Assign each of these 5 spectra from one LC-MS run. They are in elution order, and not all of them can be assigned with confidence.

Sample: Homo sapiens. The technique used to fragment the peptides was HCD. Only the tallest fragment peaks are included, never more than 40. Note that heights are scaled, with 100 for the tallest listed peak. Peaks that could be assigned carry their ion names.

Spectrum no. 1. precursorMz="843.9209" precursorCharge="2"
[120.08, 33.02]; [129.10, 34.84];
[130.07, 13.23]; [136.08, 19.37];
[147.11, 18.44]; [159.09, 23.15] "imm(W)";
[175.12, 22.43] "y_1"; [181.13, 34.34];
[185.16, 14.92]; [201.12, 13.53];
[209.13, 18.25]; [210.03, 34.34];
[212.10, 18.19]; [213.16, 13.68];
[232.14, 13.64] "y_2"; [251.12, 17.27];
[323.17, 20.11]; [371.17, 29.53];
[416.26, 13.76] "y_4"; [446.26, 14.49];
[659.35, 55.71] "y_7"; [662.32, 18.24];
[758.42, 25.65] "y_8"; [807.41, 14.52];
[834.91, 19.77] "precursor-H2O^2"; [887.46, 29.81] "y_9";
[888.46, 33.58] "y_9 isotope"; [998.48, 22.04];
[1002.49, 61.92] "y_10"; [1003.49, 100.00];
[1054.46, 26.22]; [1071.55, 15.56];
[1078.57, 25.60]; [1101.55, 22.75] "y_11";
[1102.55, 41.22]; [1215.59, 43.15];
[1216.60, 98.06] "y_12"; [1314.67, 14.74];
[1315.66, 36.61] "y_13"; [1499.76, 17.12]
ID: WGKVN[Deamidated]VDEVGGEALGR
Match probability: 85%
Competing matches: WGKVNVDEVGGEALGR via the M+1 peak, 5%
Either deamidation, or the instrument picked a heavier isotope.
Molecular formula: C73H115N21O25
Observed mass: 1685.827 Da

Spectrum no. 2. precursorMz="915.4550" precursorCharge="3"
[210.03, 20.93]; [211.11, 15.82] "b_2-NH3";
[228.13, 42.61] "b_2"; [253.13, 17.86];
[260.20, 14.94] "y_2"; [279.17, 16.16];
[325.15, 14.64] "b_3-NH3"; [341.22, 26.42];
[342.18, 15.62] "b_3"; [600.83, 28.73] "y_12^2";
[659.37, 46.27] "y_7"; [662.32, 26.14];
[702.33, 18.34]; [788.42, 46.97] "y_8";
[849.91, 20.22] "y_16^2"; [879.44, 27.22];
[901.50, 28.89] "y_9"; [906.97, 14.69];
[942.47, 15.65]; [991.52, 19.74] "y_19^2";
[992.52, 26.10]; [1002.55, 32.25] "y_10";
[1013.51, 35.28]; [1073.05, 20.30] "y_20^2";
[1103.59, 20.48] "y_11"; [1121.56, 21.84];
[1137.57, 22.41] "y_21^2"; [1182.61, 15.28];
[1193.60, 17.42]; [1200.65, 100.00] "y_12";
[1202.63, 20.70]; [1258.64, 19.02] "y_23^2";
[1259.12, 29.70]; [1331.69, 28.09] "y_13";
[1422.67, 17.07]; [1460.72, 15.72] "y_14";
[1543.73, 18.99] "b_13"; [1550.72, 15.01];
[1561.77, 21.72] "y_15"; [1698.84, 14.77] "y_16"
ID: LNNQEYVLAHTEMPTTLEGAEAAIK via the M+1 peak
Match probability: 70%
Competing matches: LNNQ[Deamidated]EYVLAHTEMPTTLEGAEAAIK, 20%
Observed mass: 2743.343 Da (M+1 peak)

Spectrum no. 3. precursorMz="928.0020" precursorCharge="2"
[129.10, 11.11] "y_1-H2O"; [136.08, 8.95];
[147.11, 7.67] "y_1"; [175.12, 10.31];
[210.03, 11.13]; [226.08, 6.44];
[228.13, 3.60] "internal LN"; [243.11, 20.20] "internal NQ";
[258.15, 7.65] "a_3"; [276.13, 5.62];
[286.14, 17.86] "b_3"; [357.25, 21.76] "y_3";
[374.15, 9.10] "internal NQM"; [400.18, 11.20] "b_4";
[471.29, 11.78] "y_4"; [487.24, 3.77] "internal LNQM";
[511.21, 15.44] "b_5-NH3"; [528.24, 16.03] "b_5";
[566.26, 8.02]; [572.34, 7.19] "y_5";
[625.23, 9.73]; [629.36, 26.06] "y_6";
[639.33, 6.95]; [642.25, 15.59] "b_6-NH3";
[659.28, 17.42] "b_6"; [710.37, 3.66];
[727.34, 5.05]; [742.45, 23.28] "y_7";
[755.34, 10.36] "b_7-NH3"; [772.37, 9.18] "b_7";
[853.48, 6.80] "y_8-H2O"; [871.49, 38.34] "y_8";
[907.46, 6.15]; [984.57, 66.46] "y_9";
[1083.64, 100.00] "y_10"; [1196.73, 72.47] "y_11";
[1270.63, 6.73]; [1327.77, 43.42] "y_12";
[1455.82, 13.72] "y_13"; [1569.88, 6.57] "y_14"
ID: N[Deamidated]GLNQMIVIELGTNPLK
Match probability: 99%
Molecular formula: C81H139N21O26S
Observed mass: 1853.989 Da

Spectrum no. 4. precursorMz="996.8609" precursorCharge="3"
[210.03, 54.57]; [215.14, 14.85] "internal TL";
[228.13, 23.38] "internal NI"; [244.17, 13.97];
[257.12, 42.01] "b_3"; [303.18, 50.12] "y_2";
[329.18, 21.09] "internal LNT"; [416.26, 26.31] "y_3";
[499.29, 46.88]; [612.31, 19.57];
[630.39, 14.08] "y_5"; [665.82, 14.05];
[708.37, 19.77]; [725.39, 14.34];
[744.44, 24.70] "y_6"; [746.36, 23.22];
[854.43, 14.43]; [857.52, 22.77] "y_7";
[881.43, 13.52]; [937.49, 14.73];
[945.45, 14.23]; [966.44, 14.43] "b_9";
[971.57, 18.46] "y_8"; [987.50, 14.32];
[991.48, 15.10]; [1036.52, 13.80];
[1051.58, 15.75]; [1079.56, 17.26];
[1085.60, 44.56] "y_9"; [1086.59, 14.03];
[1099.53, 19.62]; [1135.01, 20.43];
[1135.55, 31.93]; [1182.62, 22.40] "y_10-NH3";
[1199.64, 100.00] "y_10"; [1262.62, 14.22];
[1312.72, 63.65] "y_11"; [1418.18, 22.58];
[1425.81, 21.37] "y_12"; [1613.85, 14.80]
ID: GQAFSFEAQGGLANIAILNNNLNTLIQR via the M+1 peak
Match probability: 90%
Molecular formula: C131H211N39O41
Observed mass: 2987.561 Da (M+1 peak)

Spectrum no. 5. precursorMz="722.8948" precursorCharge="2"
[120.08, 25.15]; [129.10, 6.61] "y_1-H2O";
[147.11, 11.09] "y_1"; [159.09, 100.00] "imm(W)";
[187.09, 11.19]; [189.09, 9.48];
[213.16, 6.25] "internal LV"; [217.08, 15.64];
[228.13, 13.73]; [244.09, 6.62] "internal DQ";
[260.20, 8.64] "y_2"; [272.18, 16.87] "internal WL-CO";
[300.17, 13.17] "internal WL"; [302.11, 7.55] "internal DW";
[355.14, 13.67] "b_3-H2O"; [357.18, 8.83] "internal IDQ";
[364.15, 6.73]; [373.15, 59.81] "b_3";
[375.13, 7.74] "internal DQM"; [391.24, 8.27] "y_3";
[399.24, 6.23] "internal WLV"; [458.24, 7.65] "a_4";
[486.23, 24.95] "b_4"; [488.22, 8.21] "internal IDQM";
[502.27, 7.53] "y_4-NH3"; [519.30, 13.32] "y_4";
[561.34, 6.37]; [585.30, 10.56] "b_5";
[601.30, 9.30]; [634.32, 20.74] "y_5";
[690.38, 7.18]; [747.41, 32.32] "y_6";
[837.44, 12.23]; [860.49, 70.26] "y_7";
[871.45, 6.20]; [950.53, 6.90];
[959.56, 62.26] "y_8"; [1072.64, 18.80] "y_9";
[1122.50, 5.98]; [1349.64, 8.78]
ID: ADWLVLIDQMLK
Match probability: 99%
Molecular formula: C67H109N15O18S
Observed mass: 1443.775 Da